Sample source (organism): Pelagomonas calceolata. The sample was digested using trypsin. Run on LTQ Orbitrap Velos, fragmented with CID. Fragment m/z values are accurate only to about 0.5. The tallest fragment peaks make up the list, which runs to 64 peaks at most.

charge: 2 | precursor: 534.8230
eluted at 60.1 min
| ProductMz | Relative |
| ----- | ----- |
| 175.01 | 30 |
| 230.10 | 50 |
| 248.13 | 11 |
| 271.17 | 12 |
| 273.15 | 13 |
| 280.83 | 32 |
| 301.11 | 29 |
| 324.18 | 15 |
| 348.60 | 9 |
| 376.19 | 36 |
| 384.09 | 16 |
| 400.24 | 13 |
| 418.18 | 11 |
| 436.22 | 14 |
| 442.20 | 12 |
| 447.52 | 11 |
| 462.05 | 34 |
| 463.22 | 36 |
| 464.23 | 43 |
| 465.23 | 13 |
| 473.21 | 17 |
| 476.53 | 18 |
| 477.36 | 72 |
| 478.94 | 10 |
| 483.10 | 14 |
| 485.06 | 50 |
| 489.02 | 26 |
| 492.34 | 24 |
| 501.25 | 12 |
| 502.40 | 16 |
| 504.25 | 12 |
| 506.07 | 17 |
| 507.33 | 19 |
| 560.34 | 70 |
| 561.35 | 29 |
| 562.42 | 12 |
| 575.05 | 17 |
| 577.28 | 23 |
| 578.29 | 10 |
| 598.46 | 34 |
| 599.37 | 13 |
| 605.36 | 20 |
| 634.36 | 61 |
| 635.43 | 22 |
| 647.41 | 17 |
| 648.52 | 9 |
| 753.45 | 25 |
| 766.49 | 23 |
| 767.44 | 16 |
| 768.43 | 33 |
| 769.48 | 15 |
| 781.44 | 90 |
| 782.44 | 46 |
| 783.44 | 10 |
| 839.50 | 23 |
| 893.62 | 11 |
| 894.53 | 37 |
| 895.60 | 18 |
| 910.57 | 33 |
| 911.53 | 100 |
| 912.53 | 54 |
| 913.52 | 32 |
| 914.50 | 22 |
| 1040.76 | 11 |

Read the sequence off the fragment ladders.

A neutral mass of 1067.631 Da follows from the precursor at m/z 534.8230 with charge 2+.

The y ions, taken from the C-terminus, build up from water plus a proton (19.018):
y1 175.01: +155.99 = R
y? 492.34: +317.33 = perhaps M + W (order unknown)
y? 605.36: +113.02 = L/I
y? 768.43: +163.07 = Y
Gap from the last y ion to MH+: 300.21 = A with the terminal +229.16

b ladder (N-terminus first), start = proton (1.007):
b1 301.11: +300.10 = A with the terminal +229.16
b2 464.23: +163.12 = Y
b3 577.28: +113.05 = L/I
b4 634.36: +57.08 = G
b5 781.44: +147.08 = F
b6 894.53: +113.09 = L/I
Whole peptide (MH+, less water) minus the last b ion: 156.10 = R

(+229.16)-AYLGFLR matches; calculated mass 1067.633 Da. These steps cannot tell L from I.

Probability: 99%
Assigned peaks:
y1	175.01
y2-NH3	271.17
a1	273.15
b1	301.11
a2	436.22
b2	464.23
b2 isotope	465.23
y4	492.34
b3	577.28
b3 isotope	578.29
y5	605.36
b4	634.36
b4 isotope	635.43
a5	753.45
y6	768.43
y6 isotope	769.48
b5	781.44
b5 isotope	782.44
b6	894.53
b6 isotope	895.60